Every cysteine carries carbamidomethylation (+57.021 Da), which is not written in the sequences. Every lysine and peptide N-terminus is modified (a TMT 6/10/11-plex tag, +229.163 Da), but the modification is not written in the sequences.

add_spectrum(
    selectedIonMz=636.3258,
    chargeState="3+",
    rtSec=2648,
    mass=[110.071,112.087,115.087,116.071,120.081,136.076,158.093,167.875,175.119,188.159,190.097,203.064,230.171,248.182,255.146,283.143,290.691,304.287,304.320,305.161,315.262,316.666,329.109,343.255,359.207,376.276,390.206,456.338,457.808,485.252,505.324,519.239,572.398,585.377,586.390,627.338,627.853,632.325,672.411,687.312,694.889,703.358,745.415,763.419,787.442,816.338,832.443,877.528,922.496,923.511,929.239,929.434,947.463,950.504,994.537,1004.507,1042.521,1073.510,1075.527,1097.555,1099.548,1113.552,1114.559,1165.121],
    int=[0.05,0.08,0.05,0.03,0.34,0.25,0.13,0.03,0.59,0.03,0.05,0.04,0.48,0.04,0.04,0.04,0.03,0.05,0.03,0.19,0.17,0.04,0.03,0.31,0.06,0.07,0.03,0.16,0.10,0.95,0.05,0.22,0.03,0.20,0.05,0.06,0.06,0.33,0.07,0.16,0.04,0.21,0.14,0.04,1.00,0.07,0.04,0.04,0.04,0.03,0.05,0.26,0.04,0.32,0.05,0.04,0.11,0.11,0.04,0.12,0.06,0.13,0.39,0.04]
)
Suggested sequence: CELLSDGSLAICSPR
Probability correct: 99%
Mods: only the fixed ones; Theoretical neutral mass: 1905.9491 Da; Bond coverage: 11 of 14; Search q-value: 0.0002; Observed mass: 1905.956 Da; Order not fixed by the main ion series: S8-L9, I11-C12, S13-P14
Fragment matches: 112.09 [R-NH3 immonium]; 158.09 [y1-NH3]; 175.12 [y1]; 230.17 [cleaved tag]; 255.15 [y2-NH3]; 316.67 [y5++]; 359.21 [y3]; 390.21 [b1]; 519.24 [b2]; 632.33 [b3]; 703.36 [y6]; 745.42 [b4]; 832.44 [b5]; 947.46 [b6]; 1004.51 [b7]; 1073.51 [b8-H2O]; 1075.53 [y10]
Likely interfering peptide: LLESDYFR (2+, m/z 636.35): 456.34 [b2]; 485.25 [y3]; 672.41 [b4]; 687.31 [y5]; 787.44 [b5]; 929.43 [y7]; 950.50 [b6]

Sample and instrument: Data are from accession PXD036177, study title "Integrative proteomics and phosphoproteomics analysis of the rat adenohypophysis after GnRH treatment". Derived from Rattus norvegicus. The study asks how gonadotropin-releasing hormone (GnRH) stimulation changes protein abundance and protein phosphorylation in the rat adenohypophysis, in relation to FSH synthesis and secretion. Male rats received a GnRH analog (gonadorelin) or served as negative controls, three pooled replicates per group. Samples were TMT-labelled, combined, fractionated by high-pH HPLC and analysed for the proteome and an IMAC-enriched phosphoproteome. The sample: material: adenohypophysis; multiplexed conditions: negative control and GnRH (gonadorelin) treated. Enzyme used for proteolysis: trypsin. Run on Q Exactive HF, fragmented with HCD.